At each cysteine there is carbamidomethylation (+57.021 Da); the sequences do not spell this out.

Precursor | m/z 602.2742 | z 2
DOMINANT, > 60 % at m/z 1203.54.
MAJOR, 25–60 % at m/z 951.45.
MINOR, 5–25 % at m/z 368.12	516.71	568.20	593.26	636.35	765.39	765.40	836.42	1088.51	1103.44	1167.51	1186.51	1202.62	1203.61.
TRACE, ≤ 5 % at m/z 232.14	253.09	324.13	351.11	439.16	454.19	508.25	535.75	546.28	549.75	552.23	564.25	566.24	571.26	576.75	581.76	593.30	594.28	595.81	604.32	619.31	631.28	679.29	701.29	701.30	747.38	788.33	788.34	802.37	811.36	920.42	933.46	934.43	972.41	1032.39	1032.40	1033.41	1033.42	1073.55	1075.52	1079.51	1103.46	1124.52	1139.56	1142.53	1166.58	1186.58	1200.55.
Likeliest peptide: DHDAEKFEGR
Certainty: confident
Runners-up: none in contention
Modified residues: none | Chemical formula: C50H74N16O19 | Theoretical neutral mass: 1202.5316 Da | Backbone bonds with an ion: 7 of 9 | Protein match: Peptidase T (pepT, A0A3M7TBY1) | Position in protein: 294-303 | Species: Chryseobacterium nematophagum
Matched peaks: 232.14 is y2; 253.09 is b2; 368.12 is b3; 439.16 is b4; 508.25 is y4; 535.75 is y9-H2O++; 568.20 is b5; 593.26 is precursor-H2O++; 619.31 is y5-NH3; 636.35 is y5; 747.38 is y6-H2O; 765.39 is y6; 836.42 is y7; 933.46 is y8-H2O; 934.43 is y8-NH3; 951.45 is y8; 972.41 is b8; 1088.51 is y9; 1203.54 is precursor

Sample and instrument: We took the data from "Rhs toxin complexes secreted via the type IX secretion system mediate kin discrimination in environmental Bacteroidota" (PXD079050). organism=Chryseobacterium nematophagum. Conditions of this sample: material: culture supernatant (secreted proteins); time: overnight culture; extract: TCA precipitation. Digestion was done with trypsin. These spectra were measured on timsTOF HT.